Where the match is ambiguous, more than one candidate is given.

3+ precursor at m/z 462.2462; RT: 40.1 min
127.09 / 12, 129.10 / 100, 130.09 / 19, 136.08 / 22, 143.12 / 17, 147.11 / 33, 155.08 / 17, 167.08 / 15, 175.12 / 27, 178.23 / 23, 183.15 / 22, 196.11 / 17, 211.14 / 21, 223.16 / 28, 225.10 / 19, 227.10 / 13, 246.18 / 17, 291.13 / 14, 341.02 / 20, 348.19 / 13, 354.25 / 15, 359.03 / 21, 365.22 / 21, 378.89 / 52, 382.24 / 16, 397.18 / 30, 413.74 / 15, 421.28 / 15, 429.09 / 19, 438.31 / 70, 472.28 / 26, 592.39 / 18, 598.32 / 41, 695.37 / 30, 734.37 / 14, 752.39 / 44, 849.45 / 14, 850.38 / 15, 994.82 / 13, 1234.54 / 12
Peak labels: 127.09 = internal PG-28, 129.10 = y1-18, 130.09 = y1-17, 147.11 = y1, 155.08 = internal PG, 211.14 = b2-17, 227.10 = internal PE, 246.18 = y2, 348.19 = y7-98^2, 365.22 = b8-17^2, 397.18 = y7^2, 421.28 = b4-17, 438.31 = b4, 472.28 = y4, 592.39 = b6, 598.32 = y6-98, 695.37 = y7-98, 752.39 = y8-98, 849.45 = y9-98, 850.38 = y8
First choice: KVPLPGPGS[Phospho]PEVK, probability 99%
Calculated monoisotopic mass: 1383.7163 Da
Explained intensity: 59%
Bond coverage: 6 of 12
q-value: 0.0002
Source protein: Caskin-1 (Caskin1, Q6P9K8)
Location: 1251-1263

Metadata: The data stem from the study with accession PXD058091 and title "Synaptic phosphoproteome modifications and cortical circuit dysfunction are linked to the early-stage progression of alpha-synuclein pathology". Biological source: Mus musculus. Recorded for this sample: strain: C57; material: sensorimotor cortex homogenate; treatment: monomeric alpha-synuclein (control); time: 3 months post-injection; extract: phosphopeptide enrichment (PolyMAC). The proteins were cleaved with trypsin. These are HCD spectra acquired on Orbitrap Fusion Lumos.